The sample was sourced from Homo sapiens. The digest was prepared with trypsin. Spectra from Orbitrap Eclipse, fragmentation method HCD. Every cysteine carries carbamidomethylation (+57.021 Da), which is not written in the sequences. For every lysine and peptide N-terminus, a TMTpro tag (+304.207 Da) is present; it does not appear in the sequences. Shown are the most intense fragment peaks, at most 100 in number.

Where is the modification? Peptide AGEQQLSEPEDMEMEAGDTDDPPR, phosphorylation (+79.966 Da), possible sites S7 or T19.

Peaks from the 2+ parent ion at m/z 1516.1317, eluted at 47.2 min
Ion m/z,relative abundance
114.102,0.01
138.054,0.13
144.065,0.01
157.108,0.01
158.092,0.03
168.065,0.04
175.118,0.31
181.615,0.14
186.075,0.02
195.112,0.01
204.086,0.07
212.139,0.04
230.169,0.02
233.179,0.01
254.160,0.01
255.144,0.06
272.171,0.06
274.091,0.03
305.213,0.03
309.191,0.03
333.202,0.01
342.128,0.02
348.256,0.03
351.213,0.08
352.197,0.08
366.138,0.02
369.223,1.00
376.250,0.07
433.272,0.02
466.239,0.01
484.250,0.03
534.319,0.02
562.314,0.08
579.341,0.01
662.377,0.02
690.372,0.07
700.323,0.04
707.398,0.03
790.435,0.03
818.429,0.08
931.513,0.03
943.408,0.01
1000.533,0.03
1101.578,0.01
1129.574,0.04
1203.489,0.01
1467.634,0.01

S7 bears the modification, and the peptide is AGEQQLS(+79.97)EPEDMEMEAGDTDDPPR. A modification at S7 accounts for y6 at 700.323, y9 at 943.408 and y11 at 1203.489, whereas one at T19 does not.

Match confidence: 99%
Interpreted peaks:
mz,ion
369.22,y3
175.12,y1
352.20,y3-NH3
818.43,b5
351.21,y3-H2O
562.31,b3
376.25,b1
690.37,b4
255.14,y2-NH3
272.17,y2
700.32,y6
1129.57,b8-H3PO4
931.51,b6
348.26,a1
305.21,intact tag
1000.53,b7-H3PO4
158.09,y1-NH3
484.25,y4
790.44,a5
342.13,internal PED
433.27,b2
662.38,a4
534.32,a3
195.11,internal PP
943.41,y9
157.11,y1-H2O
1203.49,y11
254.16,y2-H2O
466.24,y4-H2O